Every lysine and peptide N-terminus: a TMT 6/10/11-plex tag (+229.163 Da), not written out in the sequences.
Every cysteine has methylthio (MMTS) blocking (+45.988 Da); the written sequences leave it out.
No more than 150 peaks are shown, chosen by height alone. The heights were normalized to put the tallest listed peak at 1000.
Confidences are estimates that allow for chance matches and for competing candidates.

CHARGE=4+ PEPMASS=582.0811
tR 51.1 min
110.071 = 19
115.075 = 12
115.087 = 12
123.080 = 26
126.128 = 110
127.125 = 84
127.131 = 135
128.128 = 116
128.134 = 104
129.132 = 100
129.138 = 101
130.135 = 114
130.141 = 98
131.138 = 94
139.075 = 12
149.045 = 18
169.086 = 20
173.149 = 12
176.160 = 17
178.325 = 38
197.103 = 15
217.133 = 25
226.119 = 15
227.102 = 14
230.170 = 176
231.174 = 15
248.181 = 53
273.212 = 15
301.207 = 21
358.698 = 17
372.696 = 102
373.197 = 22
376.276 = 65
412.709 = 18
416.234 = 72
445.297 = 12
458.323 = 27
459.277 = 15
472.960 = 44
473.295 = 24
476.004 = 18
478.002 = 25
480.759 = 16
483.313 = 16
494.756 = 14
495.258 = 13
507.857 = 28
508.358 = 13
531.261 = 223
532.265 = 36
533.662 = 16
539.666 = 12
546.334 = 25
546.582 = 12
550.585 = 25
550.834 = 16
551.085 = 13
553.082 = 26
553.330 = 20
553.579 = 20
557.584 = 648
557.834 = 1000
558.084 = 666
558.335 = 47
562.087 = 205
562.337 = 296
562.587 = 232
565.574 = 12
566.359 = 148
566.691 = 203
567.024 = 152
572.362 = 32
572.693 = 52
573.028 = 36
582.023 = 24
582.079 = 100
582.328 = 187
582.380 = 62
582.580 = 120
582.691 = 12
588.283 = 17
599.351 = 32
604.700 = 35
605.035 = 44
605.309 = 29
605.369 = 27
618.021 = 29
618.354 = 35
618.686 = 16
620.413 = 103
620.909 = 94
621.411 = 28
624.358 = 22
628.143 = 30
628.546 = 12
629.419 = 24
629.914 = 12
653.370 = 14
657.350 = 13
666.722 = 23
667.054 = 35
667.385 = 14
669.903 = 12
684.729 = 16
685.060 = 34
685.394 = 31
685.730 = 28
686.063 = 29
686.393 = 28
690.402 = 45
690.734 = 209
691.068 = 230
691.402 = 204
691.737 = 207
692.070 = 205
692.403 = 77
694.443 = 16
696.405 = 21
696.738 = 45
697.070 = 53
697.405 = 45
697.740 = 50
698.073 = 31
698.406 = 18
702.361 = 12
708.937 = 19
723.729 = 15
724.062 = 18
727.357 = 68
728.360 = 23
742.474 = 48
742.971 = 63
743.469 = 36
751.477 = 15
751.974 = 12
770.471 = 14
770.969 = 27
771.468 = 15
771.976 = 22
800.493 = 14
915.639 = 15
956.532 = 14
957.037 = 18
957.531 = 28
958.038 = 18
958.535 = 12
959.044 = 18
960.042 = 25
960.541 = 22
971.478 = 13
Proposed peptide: ADDGRPFPQVIKS[Phospho]K (99%)
Formula: C93[13C]12H173N23[15N]3O30P; Theoretical neutral mass: 2324.2862 Da; Share of listed intensity explained: 53%; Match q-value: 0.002
Fragment matches:
reporter ion: 126.128
reporter ion: 127.125
reporter ion: 127.131
reporter ion: 128.128
reporter ion: 128.134
reporter ion: 129.132
reporter ion: 129.138
reporter ion: 130.135
reporter ion: 130.141
reporter ion: 131.138
intact tag: 230.170
intact tag M+1: 231.174
a1+: 273.212
b1+: 301.207
b5++: 372.696
b5++ M+1: 373.197
y1+: 376.276
b6-NH3++: 412.709
b2+: 416.234
y2-H3PO4+: 445.297
y4-H3PO4++: 458.323
b7++: 494.756
b7++ M+1: 495.258
y5-H3PO4++: 507.857
y5-H3PO4++ M+1: 508.358
b3+: 531.261
b3+ M+1: 532.265
parent-H3PO4++++: 557.584
parent-H3PO4++++ M+1: 557.834
parent-H3PO4++++ M+2: 558.084
parent-H3PO4++++ M+3: 558.335
parent++++: 582.079
parent++++ M+1: 582.328
parent++++ M+2: 582.580
b4+: 588.283
y7-H3PO4++: 620.413
y7-H3PO4++ M+1: 620.909
y7-H3PO4++ M+2: 621.411
b5-NH3+: 727.357
b5-NH3+ M+1: 728.360
y9-H3PO4++: 742.474
y9-H3PO4++ M+1: 742.971
y9-H3PO4++ M+2: 743.469
y4-H3PO4+: 915.639
b7-NH3+: 971.478

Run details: The sample material stems from Mus musculus. Sample details: strain: C57BL/6J; material: quadriceps muscle; extract: TiO2 phosphopeptide enrichment (acetyl-lysine flow-through); sex: male; mixed groups: young, aged, aged + Corylin, pooled reference. Digestion of the proteins employed trypsin. Acquired on Orbitrap Fusion Lumos.